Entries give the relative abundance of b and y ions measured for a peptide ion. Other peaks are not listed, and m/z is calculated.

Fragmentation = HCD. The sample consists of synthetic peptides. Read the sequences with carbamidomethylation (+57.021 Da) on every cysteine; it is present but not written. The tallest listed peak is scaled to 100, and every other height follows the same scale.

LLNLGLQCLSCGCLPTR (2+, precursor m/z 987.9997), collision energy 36
175.119=53 y1
227.175=68 b2
341.218=78 b3
373.219=86 y3
486.303=24 y4
511.324=10 b5
703.356=45 y6
863.386=40 y7
950.418=92 y8
1063.502=61 y9
1223.533=100 y10
1351.592=83 y11
1464.676=30 y12
1521.697=92 y13
1634.781=16 y14

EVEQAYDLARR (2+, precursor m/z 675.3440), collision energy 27
175.119=44 y1
229.118=17 b2
358.161=9 b3
397.219=5 y6^2
432.738=8 y7^2
486.219=11 b4
496.767=57 y8^2
515.341=100 y4
557.257=21 b5
561.289=35 y9^2
610.823=72 y10^2
630.368=11 y5
720.320=9 b6
793.432=6 y6
835.347=30 b7
864.469=8 y7
992.527=6 y8
1175.569=30 b10

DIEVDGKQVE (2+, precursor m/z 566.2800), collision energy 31
148.060=100 y1
229.118=82 b2
247.129=19 y2
338.169=2 y6^2
358.161=59 b3
375.187=7 y3
387.703=2 y7^2
443.219=2 b8^2
457.229=6 b4
503.282=4 y4
560.304=23 y5
675.331=53 y6
757.373=15 b7
774.399=40 y7
885.431=38 b8
903.442=38 y8
984.500=12 b9

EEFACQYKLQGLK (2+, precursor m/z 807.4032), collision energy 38
147.113=52 y1
259.092=100 b2
317.218=32 y3
406.161=26 b3
445.277=24 y4
558.361=36 y5
686.456=30 y6
849.519=34 y7
977.578=15 y8
1137.609=33 y9
1208.646=13 y10